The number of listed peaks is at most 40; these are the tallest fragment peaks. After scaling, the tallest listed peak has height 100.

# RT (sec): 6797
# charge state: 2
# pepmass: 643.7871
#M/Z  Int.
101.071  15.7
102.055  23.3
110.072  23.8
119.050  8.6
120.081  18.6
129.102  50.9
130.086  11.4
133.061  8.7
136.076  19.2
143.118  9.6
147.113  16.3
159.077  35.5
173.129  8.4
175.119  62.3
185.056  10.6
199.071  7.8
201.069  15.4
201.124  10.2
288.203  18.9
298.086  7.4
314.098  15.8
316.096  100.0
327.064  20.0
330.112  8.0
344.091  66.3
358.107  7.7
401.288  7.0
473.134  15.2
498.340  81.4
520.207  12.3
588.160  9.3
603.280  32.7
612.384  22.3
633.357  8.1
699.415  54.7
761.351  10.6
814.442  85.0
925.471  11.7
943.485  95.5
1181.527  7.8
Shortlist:
  DC(nem)EDSNPLIR (confidence 99%)
Modified residues: N-ethylmaleimide on C2 | Formula: C52H83N15O21S | Monoisotopic mass: 1285.5609 Da | Bond coverage: 8 of 9 | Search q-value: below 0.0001 | Source protein: AP complex subunit beta (AP-1-2beta, Q24253) | Protein positions: 94-103 | Taxon: Drosophila melanogaster
Identified fragments: 102.055 is E immonium, 175.119 is y1, 288.203 is y2, 316.096 is a2, 330.112 is internal C(nem)E-CO, 344.091 is b2, 358.107 is internal C(nem)E, 401.288 is y3, 473.134 is b3, 498.340 is y4, 588.160 is b4, 612.384 is y5, 699.415 is y6, 814.442 is y7, 925.471 is y8-H2O, 943.485 is y8

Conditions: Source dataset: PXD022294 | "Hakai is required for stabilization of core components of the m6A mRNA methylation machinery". Sample species: Drosophila melanogaster. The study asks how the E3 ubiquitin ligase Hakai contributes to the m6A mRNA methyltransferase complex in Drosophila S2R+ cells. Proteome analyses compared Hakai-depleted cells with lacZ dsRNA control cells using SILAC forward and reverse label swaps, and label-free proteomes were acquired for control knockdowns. Sample conditions: strain: S2R+; material: cells; genotype: control knockdown (lacZ dsRNA). Enzyme: trypsin. Which instrument and fragmentation? Q Exactive Plus and HCD.